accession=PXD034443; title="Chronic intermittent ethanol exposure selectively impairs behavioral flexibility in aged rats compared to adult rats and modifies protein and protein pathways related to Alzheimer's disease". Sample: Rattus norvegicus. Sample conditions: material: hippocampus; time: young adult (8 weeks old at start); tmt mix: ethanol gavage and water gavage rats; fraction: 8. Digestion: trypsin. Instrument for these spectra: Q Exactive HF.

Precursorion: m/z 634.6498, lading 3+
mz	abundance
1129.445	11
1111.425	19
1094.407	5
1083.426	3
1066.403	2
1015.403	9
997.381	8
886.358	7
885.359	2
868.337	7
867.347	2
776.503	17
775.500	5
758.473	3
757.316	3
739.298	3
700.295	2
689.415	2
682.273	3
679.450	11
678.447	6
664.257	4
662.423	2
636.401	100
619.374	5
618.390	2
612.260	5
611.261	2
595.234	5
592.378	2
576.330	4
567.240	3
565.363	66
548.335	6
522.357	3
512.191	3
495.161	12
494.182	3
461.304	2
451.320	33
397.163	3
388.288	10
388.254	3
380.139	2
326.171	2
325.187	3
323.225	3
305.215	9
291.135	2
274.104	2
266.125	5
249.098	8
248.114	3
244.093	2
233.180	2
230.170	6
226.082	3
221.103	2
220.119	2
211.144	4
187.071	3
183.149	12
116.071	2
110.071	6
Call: QHMDVSGEENPLNK(tmtpro), 99%
Modifications: a TMTpro tag on K14
Chemical formula: C73[13C]7H129N21[15N]2O28S
Error: +0.1 ppm
Cleavages seen: 8 of 13
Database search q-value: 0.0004
Protein: Aminopeptidase B (Rnpep, O09175)
Protein's organism: Rattus norvegicus
Fragment ions: y1 at 451.320, y2 at 565.363, y3 at 678.447, y4 at 775.500, y4^2+ at 388.254, b2 at 266.125, b3 at 397.163, b4 at 512.191, b5 at 611.261, y2-NH3 at 548.335, y4-NH3 at 758.473, b2-H2O at 248.114, b2-NH3 at 249.098, b3-NH3 at 380.139, b4-H2O at 494.182, b4-NH3 at 495.161, int. SGE at 274.104, int. NPL at 325.187, immonium H at 110.071, tag ion at 305.215